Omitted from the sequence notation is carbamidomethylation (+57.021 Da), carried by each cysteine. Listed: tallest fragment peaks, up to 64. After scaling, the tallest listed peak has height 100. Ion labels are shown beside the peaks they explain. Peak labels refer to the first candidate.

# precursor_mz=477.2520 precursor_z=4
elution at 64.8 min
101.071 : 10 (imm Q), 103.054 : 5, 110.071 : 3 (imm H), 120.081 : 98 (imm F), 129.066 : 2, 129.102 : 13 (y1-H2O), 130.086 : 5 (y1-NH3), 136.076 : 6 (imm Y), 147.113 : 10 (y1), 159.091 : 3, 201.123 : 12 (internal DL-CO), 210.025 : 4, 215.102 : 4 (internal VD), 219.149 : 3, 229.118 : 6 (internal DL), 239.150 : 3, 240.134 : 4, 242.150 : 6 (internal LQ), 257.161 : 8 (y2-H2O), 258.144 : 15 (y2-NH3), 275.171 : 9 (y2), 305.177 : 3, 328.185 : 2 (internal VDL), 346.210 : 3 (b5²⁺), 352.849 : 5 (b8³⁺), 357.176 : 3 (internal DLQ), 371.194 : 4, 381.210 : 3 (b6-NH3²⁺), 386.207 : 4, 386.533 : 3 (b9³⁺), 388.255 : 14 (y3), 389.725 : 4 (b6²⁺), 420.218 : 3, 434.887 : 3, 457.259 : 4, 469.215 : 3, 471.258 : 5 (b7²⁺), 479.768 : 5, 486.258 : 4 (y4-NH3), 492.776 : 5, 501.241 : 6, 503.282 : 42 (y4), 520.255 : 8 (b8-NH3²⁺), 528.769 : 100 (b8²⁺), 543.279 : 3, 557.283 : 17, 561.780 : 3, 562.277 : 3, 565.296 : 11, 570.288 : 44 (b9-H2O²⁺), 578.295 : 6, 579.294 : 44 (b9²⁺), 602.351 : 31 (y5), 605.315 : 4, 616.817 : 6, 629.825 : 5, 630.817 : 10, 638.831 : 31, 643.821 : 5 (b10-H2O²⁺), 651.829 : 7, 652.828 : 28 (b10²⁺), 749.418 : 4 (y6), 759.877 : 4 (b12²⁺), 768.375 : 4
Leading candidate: LRRQHSYDTFVDLQK
ID confidence: almost certain
Not ruled out: n/a
Chemical formula: C84H132N26O25
Calculated monoisotopic mass: 1904.9857 Da
Intensity explained: 76%
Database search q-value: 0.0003
Protein: Glutamate receptor ionotropic, NMDA 2B (GRIN2B, Q13224)
Neutral mass: 1904.979 Da
Order taken from the database: L1-H5

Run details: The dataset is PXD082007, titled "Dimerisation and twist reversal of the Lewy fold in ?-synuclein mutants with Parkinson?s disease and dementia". Source species: Homo sapiens. Recorded for this sample: material: brain; extract: sarkosyl-insoluble fraction; clinical group: Parkinson's disease; method: label-free LC-MS/MS, Q Exactive Plus. Cleavage enzyme: trypsin. Method used for fragmentation: HCD.